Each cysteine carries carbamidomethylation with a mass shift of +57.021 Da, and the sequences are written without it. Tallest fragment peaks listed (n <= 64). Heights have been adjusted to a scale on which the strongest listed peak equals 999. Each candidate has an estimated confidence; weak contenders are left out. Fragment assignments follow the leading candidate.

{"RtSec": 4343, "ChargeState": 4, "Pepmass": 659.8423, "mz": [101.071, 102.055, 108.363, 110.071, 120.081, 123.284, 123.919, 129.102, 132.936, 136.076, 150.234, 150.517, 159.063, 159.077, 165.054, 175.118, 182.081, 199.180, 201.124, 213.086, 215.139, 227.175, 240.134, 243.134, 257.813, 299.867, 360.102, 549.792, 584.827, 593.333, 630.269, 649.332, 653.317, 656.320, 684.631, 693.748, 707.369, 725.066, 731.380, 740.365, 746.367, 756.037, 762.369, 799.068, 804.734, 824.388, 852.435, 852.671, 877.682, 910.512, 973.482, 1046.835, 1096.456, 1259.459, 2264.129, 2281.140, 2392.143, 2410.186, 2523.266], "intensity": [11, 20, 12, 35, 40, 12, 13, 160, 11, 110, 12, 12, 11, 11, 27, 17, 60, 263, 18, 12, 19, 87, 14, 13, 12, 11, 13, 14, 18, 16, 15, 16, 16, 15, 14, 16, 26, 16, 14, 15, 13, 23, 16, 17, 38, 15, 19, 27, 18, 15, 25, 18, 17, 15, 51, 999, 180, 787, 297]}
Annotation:
m/z 175.12: y1
m/z 707.37: y5
m/z 630.27: y9++
m/z 2281.14: y18
m/z 2410.19: y19
m/z 2523.27: y20
m/z 227.18: b2
m/z 2264.13: y18-NH3
m/z 199.18: a2
m/z 201.12: int. SL
m/z 215.14: int. IE-CO
m/z 243.13: int. IE
m/z 101.07: immonium Q
m/z 102.06: immonium E
m/z 136.08: immonium Y
Assignment: IIEPSLRQLAQKYNCDKMICR, probability 0.90
Molecular formula: C112H190N34O33S3 | Monoisotopic mass: 2635.3397 Da | Error: +0.2 ppm | Matched intensity: 71% | Cleavages seen: 6 of 20 | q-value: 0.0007 | Protein's organism: Mus musculus | Measured neutral mass: 2635.340 Da | Residues whose order the peaks leave open: P4-K12, Y13-D16, K17-C20

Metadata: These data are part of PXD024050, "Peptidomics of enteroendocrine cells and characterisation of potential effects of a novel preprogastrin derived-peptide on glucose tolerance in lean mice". Sample origin: Mus musculus. Enzyme field: none; sample not digested. These spectra were measured on Q Exactive.